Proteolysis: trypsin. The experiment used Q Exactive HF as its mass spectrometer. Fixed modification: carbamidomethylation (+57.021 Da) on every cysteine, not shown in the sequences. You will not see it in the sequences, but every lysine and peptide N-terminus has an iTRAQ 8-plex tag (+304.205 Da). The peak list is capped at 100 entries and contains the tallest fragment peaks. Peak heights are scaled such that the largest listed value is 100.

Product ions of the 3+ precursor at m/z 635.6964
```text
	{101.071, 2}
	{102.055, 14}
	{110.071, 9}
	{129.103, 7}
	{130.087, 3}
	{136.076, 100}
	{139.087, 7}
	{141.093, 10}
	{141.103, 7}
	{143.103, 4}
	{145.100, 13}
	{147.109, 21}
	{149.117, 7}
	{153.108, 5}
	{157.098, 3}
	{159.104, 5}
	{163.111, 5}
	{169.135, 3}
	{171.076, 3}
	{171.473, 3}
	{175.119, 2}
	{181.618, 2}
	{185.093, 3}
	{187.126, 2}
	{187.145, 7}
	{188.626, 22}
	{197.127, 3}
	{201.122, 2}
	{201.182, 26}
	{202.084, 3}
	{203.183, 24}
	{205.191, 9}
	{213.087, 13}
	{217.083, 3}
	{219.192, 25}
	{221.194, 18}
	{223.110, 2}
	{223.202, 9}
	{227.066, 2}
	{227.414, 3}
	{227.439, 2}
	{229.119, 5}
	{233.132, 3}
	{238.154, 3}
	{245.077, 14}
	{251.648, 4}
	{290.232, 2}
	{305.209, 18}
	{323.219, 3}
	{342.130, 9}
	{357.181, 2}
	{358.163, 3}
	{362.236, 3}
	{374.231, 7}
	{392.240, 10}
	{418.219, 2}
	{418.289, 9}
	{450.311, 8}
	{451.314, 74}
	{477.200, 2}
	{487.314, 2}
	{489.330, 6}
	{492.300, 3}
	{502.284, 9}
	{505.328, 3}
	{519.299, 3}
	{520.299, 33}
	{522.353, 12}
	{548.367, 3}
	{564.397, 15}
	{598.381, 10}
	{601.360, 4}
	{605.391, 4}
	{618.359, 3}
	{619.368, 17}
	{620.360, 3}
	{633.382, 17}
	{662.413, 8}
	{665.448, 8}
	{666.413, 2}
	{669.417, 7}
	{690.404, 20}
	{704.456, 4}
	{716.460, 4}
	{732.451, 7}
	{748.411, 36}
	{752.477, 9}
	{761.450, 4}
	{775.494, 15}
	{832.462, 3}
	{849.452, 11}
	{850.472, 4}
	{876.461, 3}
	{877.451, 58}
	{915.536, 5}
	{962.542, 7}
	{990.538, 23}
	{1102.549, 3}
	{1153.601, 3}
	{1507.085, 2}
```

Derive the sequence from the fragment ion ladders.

The precursor has m/z 635.6964 and charge 3+, which gives a neutral mass of 1904.067 Da.

Series: y; read from: C-terminus; start: water plus a proton (19.018):
y1 451.314: +432.296 = K(+304.21)
y2 564.397: +113.083 = L/I
y3 665.448: +101.051 = T
y4 752.477: +87.029 = S
y5 915.536: +163.059 = Y
Remaining mass between the last y ion and MH+: 989.54 = an unassigned stretch

The b series is read from the N-terminus and starts from a proton (1.007):
b1 392.240: +391.233 = S with the terminal +304.21
b2 520.299: +128.059 = Q
b3 633.382: +113.083 = L/I
b4 748.411: +115.029 = D
b5 877.451: +129.040 = E
b6 990.538: +113.087 = L/I
b7 1153.601: +163.063 = Y

The matching peptide is SQIDELYSTIK; 1904.072 Da is its calculated mass. The masses do not tell L from I, so that choice is not read from the ladders.

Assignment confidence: confident
Interpreted peaks: 451.31 is y1, 564.40 is y2, 665.45 is y3, 752.48 is y4, 915.54 is y5, 392.24 is b1, 520.30 is b2, 633.38 is b3, 748.41 is b4, 877.45 is b5, 990.54 is b6, 1153.60 is b7, 502.28 is b2-H2O, 492.30 is a2, 605.39 is a3, 849.45 is a5, 962.54 is a6, 227.07 is DE-H2O internal, 245.08 is DE internal, 101.07 is immonium Q, 102.06 is immonium E, 136.08 is immonium Y, 305.21 is tag ion